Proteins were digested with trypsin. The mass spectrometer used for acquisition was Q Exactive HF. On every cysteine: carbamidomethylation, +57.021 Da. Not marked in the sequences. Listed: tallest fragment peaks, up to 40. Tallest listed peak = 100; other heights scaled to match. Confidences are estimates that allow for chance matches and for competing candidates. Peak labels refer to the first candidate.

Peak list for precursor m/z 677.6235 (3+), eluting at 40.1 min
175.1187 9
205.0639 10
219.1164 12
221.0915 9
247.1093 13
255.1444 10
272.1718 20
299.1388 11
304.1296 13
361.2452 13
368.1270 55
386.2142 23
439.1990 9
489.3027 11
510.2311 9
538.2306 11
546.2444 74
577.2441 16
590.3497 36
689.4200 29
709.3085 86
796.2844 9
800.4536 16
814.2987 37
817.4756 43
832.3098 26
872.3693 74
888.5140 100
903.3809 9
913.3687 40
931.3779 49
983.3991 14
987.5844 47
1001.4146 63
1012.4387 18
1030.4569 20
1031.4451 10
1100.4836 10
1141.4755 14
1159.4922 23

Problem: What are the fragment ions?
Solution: 175.1187 = y1 | 221.0915 = int(YG) | 255.1444 = y2-NH3 | 272.1718 = y2 | 386.2142 = y3 | 546.2444 = y4 | 709.3085 = y5 | 814.2987 = b7-H2O | 832.3098 = b7 | 872.3693 = y6 | 903.3809 = a8 | 913.3687 = b8-H2O | 931.3779 = b8 | 983.3991 = y7-H2O | 1001.4146 = y7 | 1012.4387 = b9-H2O | 1100.4836 = y8 | 1141.4755 = b10-H2O | 1159.4922 = b10

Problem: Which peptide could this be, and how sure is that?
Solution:
- EEYGHSEVVEYYCNPR 99%